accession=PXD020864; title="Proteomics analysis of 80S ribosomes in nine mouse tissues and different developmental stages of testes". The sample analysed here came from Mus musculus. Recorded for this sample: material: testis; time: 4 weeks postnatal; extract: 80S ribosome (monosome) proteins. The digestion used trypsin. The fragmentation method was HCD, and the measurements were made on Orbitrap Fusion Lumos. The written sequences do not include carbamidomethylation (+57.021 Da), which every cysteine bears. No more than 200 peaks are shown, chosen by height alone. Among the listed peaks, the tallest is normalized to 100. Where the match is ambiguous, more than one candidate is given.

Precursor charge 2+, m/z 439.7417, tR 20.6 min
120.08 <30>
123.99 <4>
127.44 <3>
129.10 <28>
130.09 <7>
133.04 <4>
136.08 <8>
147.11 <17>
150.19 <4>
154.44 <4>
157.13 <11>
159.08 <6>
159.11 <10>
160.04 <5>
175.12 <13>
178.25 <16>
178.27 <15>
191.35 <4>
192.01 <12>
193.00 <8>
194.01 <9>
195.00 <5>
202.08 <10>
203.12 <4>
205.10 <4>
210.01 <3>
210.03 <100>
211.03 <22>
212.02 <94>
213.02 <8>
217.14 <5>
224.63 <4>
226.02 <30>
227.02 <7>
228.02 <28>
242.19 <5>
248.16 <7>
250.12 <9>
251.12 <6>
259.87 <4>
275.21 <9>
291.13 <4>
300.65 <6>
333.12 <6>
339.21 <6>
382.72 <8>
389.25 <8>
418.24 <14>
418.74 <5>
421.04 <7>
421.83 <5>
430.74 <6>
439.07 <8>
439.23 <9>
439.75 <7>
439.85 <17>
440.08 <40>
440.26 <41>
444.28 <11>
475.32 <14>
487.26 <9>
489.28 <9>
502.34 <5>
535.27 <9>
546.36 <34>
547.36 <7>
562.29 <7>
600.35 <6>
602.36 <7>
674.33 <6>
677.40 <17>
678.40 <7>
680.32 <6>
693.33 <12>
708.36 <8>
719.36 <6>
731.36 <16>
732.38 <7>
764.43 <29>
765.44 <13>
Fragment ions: y1-H2O 129.10 | y1-NH3 130.09 | y1 147.11 | b2 202.08 | y2 275.21 | b3 333.12 | y6 2+ 339.21 | y7 2+ 382.72 | parent-H2O 2+ 430.74 | y4 475.32 | y5 546.36 | y5 isotope 547.36 | y6 677.40 | y6 isotope 678.40 | b7 732.38 | y7 764.43 | y7 isotope 765.44
Best hit: (carb)-ASMASLKK 80%